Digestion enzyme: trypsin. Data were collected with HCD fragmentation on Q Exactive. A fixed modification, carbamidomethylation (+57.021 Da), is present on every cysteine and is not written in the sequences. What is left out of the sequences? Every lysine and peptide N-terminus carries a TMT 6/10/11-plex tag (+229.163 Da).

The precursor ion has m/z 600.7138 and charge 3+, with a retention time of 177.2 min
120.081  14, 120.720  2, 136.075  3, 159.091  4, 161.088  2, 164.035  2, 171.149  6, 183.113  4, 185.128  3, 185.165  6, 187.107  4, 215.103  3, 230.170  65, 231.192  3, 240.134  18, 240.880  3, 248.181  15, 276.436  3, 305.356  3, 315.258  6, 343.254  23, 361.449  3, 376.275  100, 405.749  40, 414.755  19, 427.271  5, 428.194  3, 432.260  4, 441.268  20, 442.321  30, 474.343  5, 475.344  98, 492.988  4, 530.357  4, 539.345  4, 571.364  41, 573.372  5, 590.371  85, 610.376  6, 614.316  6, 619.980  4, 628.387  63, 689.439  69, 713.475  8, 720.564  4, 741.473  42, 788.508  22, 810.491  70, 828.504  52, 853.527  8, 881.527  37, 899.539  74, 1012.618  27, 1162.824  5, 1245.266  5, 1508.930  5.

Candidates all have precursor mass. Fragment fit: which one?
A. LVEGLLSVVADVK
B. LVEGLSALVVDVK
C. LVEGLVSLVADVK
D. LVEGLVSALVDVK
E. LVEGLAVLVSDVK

Candidate B: LVEGLSALVVDVK. A count of matched b and y ions gives 8 for A, 13 for B, 8 for C, 9 for D and 8 for E.

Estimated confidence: firm
Peak identities:
376.275: y1
475.344: y2
590.371: y3
689.439: y4
788.508: y5
343.254: b1
442.321: b2
571.364: b3
628.387: b4
741.473: b5
828.504: b6
899.539: b7
1012.618: b8
610.376: b4-H2O
810.491: b6-H2O
881.527: b7-H2O
315.258: a1
713.475: a5
185.128: int AL
187.107: int VD-CO
215.103: int VD
230.170: tag ion